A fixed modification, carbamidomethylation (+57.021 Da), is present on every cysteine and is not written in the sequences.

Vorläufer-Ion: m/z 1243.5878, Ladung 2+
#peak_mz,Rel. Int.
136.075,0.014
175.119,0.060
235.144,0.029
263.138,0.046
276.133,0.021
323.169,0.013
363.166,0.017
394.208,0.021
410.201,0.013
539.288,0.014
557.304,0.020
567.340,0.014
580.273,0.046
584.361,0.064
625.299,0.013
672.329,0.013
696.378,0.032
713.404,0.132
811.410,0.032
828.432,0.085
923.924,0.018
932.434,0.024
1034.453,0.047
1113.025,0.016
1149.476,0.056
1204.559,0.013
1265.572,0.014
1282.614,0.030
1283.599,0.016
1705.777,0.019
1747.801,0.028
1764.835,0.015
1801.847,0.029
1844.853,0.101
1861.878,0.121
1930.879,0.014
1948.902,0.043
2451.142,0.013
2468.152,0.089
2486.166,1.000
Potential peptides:
* VYFQSPPGAAGEGPGGADDEGPVRR, strong
Modifications: none | Backbone bonds with an ion: 10 of 24 | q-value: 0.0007 | Neutral mass: 2485.161 Da
Fragment assignments: 175.119 is y1, 584.361 is y5, 713.404 is y6, 828.432 is y7, 1282.614 is y13, 1764.835 is y19, 1861.878 is y20, 1948.902 is y21, 263.138 is b2, 410.201 is b3, 625.299 is b5, 1204.559 is b12, 567.340 is y5-NH3, 696.378 is y6-NH3, 811.410 is y7-NH3, 1265.572 is y13-NH3, 1747.801 is y19-NH3, 1844.853 is y20-NH3, 1930.879 is y21-H2O, 235.144 is a2, 2486.166 is precursor, 323.169 is int. PPGA, 363.166 is int. FQS, 394.208 is int. PPGAA, 136.075 is imm Y

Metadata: Digest: trypsin. Which instrument? Orbitrap Fusion Lumos.